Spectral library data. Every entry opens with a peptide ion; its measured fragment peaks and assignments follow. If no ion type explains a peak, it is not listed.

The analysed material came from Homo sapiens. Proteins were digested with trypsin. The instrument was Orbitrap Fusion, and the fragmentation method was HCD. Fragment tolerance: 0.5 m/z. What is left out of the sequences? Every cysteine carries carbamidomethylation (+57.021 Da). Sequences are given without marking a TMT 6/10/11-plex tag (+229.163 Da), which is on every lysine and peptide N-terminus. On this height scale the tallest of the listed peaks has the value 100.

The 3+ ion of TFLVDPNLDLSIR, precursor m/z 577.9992
175.18=16.3 y1
331.32=13.7 b1
358.33=25.3 y3-NH3
375.26=16.6 y3
450.61=8.0 a2
464.40=13.6 y8++
471.41=9.5 y4-NH3
478.33=51.0 b2
479.26=15.7 b2 isotope
488.44=51.3 y4
489.49=20.2 y4 isotope
563.49=15.4 a3
591.50=80.0 b3
592.50=15.5 b3 isotope
603.44=43.5 y5
604.42=10.6 y5 isotope
679.56=13.3 b10++
690.47=27.5 b4
691.51=13.0 b4 isotope
701.51=33.0 y12++
716.54=24.4 y6
717.50=11.0 y6 isotope
805.56=100.0 b5
806.55=25.5 b5 isotope
830.61=26.9 y7
831.65=10.3 y7 isotope
927.64=36.2 y8
928.65=16.3 y8 isotope
Match confidence: 0.99

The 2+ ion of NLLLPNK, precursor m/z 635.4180
344.31=35.4 b1
376.36=37.0 y1
429.39=18.7 a2
457.39=41.1 b2
473.40=10.3 y2-NH3
490.48=13.4 y2
570.47=72.0 b3
587.51=100.0 y3
626.70=24.6 parent-H2O++
655.53=11.2 a4
683.62=50.5 b4
700.60=29.3 y4
926.72=14.7 y6
Match confidence: 0.85
Not ruled out: NLLLGPGK (0.15)

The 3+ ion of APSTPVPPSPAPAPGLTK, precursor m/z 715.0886
301.24=31.3 b1
372.94=50.5 y5++
376.39=69.0 y1
377.34=19.5 y1 isotope
477.44=36.3 y2
485.45=14.2 b3
568.45=18.1 b4-H2O
586.41=52.6 b4
587.43=21.7 b4 isotope
590.46=21.9 y3
647.55=24.4 y4
681.66=77.7 y12++
709.50=17.0 parent-H2O+++
744.66=85.9 y5
745.66=18.3 y5 isotope
754.60=49.7 a6
782.60=100.0 b6
783.63=18.5 b6 isotope
815.58=16.5 y6
912.70=56.4 y7
913.78=19.5 y7 isotope
1080.80=16.1 y9
1213.75=28.5 b11-H2O
Match confidence: 0.99

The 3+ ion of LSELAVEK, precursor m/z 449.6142
315.36=7.3 a1
338.30=15.9 y4++
343.32=22.6 b1
376.35=74.0 y1
377.29=10.5 y1 isotope
394.82=7.2 y5++
412.36=5.1 b2-H2O
430.34=17.4 b2
487.38=17.5 y2-H2O
505.41=93.7 y2
506.43=16.7 y2 isotope
531.42=19.4 a3
559.42=100.0 b3
560.39=20.8 b3 isotope
587.45=6.1 y3-NH3
604.43=33.5 y3
605.40=6.4 y3 isotope
672.53=76.8 b4
673.48=16.9 b4 isotope
675.56=15.4 y4
676.48=5.6 y4 isotope
743.58=64.9 b5
744.59=15.7 b5 isotope
Match confidence: 0.99